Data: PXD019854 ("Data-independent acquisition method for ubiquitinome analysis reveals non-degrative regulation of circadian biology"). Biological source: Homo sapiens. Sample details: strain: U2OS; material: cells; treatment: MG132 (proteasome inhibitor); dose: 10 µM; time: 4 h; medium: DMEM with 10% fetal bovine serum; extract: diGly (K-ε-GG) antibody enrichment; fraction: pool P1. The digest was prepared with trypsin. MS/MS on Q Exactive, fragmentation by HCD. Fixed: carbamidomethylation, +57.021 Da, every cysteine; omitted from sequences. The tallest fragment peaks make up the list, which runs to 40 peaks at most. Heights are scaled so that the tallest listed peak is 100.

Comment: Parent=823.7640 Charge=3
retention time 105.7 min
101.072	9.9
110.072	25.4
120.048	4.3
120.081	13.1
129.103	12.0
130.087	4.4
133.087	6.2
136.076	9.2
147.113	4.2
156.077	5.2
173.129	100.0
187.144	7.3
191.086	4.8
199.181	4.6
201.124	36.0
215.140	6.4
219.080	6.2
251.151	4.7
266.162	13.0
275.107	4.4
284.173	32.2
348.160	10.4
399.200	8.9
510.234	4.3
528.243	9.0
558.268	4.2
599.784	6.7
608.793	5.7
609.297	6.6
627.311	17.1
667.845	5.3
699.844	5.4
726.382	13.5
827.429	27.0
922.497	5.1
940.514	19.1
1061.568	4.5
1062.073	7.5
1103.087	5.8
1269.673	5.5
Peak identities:
ion	m/z
y1 +K	147.11
y2 +H	284.17
y3 +D	399.20
y4 +E	528.24
y5 +V	627.31
y6 +V	726.38
y7 +T	827.43
y8 +L	940.51
y11 +DTI	1269.67
y19++	1061.57
b2 +TV	201.12
b3 +M[+15.9949]	348.16
y1-H2O	129.10
y1-NH3	130.09
y2-H2O	266.16
y4-H2O	510.23
y5-H2O	609.30
y8-H2O	922.50
b13-H2O++	699.84
a2	173.13
int TI-CO	187.14
int M[+15.9949]A-CO	191.09
int TI	215.14
int M[+15.9949]A	219.08
int LH	251.15
immonium H	110.07
y19++ iso1	1062.07
Candidate: TVM[+15.9949]AM[+15.9949]GILHTIDTILTVVEDHK
Assignment confidence: almost certain, 99%
Also possible: none
Intensity explained: 83%
Cleavages seen: 11 of 21
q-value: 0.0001
Organism: Homo sapiens
Observed mass: 2468.270 Da